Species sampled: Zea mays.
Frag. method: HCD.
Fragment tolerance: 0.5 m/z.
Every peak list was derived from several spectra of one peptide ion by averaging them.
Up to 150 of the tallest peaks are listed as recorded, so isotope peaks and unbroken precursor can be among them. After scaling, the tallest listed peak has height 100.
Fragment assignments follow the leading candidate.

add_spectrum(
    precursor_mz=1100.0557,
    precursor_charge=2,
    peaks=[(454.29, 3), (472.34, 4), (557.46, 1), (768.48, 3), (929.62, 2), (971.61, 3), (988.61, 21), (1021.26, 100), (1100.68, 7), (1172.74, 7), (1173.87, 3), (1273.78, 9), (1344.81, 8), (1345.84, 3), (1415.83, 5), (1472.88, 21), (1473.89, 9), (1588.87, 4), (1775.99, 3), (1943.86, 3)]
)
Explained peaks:
  988.61 y10
  1172.74 y12
  1273.78 y13
  1344.81 y14
  1415.83 y15
  1472.88 y16
  1775.99 y19
  1021.26 y22 2+
  971.61 y10-NH3
  1173.87 y12 M+1
  1345.84 y14 M+1
  1473.89 y16 M+1
Top candidate: ASPPASTN(deam)GAATALGPPVSASFAR - fairly high, 90%
Formula: C95H151N27O33
Calculated mass: 2198.0968 Da
Explained intensity: 88%
Cleavages seen: 8 of 23